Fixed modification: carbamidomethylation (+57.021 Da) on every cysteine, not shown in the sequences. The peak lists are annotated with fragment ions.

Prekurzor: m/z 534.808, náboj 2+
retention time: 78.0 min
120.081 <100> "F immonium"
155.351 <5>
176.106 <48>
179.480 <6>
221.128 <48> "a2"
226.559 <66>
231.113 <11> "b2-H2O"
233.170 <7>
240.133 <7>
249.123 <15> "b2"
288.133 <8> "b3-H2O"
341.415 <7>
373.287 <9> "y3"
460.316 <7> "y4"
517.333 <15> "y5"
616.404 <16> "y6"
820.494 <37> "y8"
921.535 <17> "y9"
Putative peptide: FTGFVGSLLK (near certain, 99%)
Chemical formula: C52H81N11O13
Calculated mass: 1067.6015 Da
Backbone bonds with an ion: 6 of 9
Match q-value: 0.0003
Species: Fervidobacterium pennivorans

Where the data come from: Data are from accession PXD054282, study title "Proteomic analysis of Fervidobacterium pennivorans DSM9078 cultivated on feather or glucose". The sample derives from Fervidobacterium pennivorans DSM 9078. enzyme=trypsin. The instrument in this experiment was Orbitrap Exploris 480.